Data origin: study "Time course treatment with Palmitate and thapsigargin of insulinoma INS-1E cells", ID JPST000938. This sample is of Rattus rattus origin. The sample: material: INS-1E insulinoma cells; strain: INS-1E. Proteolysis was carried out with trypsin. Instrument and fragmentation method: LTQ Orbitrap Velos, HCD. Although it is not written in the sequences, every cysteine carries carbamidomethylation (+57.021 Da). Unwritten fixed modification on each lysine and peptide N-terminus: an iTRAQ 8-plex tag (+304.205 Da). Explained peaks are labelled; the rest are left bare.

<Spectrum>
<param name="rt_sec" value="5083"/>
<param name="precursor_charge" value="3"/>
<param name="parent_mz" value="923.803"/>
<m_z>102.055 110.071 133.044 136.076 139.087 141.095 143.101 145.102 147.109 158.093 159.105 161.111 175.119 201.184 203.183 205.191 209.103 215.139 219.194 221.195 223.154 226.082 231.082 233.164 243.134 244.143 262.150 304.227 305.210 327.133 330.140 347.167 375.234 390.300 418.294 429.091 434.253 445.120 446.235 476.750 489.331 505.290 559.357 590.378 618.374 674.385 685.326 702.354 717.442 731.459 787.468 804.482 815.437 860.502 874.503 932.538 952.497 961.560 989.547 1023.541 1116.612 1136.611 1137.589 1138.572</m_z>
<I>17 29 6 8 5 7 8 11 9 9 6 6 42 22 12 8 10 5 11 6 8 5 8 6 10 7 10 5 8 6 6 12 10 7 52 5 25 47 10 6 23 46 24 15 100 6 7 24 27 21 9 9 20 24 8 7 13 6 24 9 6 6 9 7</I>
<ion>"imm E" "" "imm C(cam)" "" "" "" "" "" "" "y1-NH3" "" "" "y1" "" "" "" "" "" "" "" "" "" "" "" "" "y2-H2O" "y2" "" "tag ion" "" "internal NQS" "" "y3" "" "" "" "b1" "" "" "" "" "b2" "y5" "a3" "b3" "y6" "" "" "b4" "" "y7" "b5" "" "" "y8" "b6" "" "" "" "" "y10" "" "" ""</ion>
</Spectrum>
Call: EAIVSQM[+15.9949]TEACLNQSLDALLSR (0.99)
Modifications: oxidation on M7 | Monoisotopic mass: 2768.3991 Da | Explained intensity: 42% | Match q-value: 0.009 | Measured neutral mass: 2768.387 Da | Residues the ladder does not order: M7-L12, N13-Q14, A18-L19